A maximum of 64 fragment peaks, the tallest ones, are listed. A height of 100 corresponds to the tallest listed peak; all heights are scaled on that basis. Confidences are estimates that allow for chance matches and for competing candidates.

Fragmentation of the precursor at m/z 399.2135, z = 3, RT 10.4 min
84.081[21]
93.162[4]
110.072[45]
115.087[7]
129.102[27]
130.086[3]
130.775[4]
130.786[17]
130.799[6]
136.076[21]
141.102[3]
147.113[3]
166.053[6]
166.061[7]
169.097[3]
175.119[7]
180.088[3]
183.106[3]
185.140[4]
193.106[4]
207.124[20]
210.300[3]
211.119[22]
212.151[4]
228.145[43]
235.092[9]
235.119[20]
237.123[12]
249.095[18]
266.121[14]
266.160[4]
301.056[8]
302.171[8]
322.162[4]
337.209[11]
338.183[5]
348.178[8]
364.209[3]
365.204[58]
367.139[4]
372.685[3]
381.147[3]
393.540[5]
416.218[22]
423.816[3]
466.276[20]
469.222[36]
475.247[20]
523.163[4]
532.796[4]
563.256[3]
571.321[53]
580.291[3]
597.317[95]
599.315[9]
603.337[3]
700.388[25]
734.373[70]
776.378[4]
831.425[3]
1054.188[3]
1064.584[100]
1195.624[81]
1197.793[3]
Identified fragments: 469.222 -> y3 +YRM, 597.317 -> y4 +K, 734.373 -> y5 +H, 831.425 -> y6 +P, 416.218 -> y6 2+, 228.145 -> b2 +AR, 365.204 -> b3 +H, 183.106 -> b3 2+, 599.315 -> b5 +PH, 364.209 -> b6 2+ +K, 580.291 -> y4-NH3, 211.119 -> b2-NH3, 348.178 -> b3-NH3, 337.209 -> a3, 571.321 -> a5, 393.540 -> parent-NH3 3+, 1195.624 -> parent, 207.124 -> internal HP-CO, 235.119 -> internal HP, 266.160 -> internal HK, 84.081 -> imm(K-NH3), 110.072 -> imm(H), 136.076 -> imm(Y)
Proposed peptide: ARHPHKYRM
Match confidence: almost certain, 99%
Runners-up: none
Precursor mass error: -0.5 ppm
Explained intensity: 62%
Cleavages seen: 5 of 8
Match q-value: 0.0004
From protein: rRNA 2'-O-methyltransferase fibrillarin (FBL, P22087)
Precursor neutral mass: 1194.619 Da
Order not fixed by the main ion series: A1-R2, Y7-M9

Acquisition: The sample derives from Homo sapiens. Sample conditions: material: ovarian tumor tissue; clinical group: high-grade serous ovarian carcinoma; extract: MHC class I immunoprecipitated peptides (W6/32). A protease was not used on the sample before the peptides were measured. The mass spectrometer used for acquisition was Q Exactive HF.